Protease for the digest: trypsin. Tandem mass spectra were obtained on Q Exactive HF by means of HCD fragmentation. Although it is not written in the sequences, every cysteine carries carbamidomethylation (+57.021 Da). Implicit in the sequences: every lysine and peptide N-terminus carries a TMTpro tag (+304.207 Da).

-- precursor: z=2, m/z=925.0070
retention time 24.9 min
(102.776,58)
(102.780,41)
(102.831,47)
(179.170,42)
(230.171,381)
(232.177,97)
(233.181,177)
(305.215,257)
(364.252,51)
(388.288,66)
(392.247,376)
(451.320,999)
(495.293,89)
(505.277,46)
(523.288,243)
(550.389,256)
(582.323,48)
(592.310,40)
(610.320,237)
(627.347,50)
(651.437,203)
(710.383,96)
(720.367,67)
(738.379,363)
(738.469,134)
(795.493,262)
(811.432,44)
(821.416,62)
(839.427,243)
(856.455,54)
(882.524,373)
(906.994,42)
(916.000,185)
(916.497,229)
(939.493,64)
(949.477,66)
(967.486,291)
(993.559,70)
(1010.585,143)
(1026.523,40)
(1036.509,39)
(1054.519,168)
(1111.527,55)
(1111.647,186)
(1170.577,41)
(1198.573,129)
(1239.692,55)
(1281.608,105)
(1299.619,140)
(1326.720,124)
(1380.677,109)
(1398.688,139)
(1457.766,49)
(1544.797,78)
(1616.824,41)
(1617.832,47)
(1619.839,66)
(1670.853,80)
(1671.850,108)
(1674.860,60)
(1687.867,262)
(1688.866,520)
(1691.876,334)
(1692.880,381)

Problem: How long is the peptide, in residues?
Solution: Number of residues: 12.

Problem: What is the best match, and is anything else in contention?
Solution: SMSQTQSGSTVK
Match confidence: firm
Other candidates: none found

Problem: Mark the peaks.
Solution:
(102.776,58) unassigned
(102.780,41) unassigned
(102.831,47) unassigned
(179.170,42) unassigned
(230.171,381) unassigned
(232.177,97) unassigned
(233.181,177) unassigned
(305.215,257) cleaved tag
(364.252,51) a1
(388.288,66) unassigned
(392.247,376) b1
(451.320,999) y1
(495.293,89) a2
(505.277,46) b2-H2O
(523.288,243) b2
(550.389,256) y2
(582.323,48) a3
(592.310,40) b3-H2O
(610.320,237) b3
(627.347,50) unassigned
(651.437,203) y3
(710.383,96) a4
(720.367,67) b4-H2O
(738.379,363) b4
(738.469,134) y4
(795.493,262) y5
(811.432,44) a5
(821.416,62) b5-H2O
(839.427,243) b5
(856.455,54) unassigned
(882.524,373) y6
(906.994,42) unassigned
(916.000,185) prec-H2O(2+)
(916.497,229) prec-NH3(2+)
(939.493,64) a6
(949.477,66) b6-H2O
(967.486,291) b6
(993.559,70) y7-NH3
(1010.585,143) y7
(1026.523,40) a7
(1036.509,39) b7-H2O
(1054.519,168) b7
(1111.527,55) unassigned
(1111.647,186) unassigned
(1170.577,41) a9
(1198.573,129) b9
(1239.692,55) y9
(1281.608,105) b10-H2O
(1299.619,140) b10
(1326.720,124) y10
(1380.677,109) b11-H2O
(1398.688,139) b11
(1457.766,49) y11
(1544.797,78) unassigned
(1616.824,41) unassigned
(1617.832,47) unassigned
(1619.839,66) unassigned
(1670.853,80) unassigned
(1671.850,108) unassigned
(1674.860,60) unassigned
(1687.867,262) unassigned
(1688.866,520) unassigned
(1691.876,334) unassigned
(1692.880,381) unassigned

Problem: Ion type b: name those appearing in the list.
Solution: b1, b2, b3, b4, b5, b6, b7, b9, b10 and b11.

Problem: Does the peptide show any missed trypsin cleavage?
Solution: None were missed.

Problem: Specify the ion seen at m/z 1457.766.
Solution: Peak m/z 1457.766 -> y11: the last 11 residues (MSQTQSGSTVK), charge 1+.

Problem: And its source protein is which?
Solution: Protease 1 (P15636, Achromobacter lyticus), residues 300 to 311.